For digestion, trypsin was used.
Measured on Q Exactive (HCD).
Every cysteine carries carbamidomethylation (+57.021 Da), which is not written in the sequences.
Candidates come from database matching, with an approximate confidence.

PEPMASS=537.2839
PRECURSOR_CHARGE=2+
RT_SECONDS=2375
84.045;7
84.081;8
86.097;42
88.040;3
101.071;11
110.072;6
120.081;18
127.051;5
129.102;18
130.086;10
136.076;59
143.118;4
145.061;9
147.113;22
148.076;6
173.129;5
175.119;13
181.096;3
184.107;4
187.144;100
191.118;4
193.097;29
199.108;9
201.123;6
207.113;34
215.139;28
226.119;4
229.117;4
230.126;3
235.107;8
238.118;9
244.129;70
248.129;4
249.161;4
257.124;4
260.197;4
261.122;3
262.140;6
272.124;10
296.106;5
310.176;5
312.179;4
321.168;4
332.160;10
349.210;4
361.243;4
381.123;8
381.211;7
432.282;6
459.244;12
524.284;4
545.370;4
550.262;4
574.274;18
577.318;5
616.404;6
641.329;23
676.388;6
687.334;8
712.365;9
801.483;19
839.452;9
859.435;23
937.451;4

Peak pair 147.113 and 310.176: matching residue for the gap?
A residue mass of 163.063, that of tyrosine (Y), matches the observed gap of 163.063.

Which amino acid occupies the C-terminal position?
That is lysine (K).

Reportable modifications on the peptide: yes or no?
The answer is no.

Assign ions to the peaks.
84.081 -> Imm-K-17, 86.097 -> Imm-L/I, 120.081 -> Imm-F, 129.102 -> y1-18, 130.086 -> y1-17, 136.076 -> Imm-Y, 147.113 -> y1, 187.144 -> a2, 207.113 -> int YA-28, 215.139 -> b2, 235.107 -> int YA, 261.122 -> int PY, 310.176 -> y2, 321.168 -> y5^2, 332.160 -> int APY, 381.211 -> y3, 641.329 -> y5, 712.365 -> y6, 859.435 -> y7

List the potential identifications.
TLFAPYAYK
Probability correct: 90%

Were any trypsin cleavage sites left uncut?
Missed sites: 0.

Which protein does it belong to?
GPR158/179 extracellular domain-containing protein (PSYICH_LOCUS1211, A0A9P0G4M8), residues 551 to 559.

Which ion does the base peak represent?
m/z 187.144 is labelled a2, which refers to the first 2 residues (TL), charge 1+, minus CO.

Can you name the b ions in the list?
b2.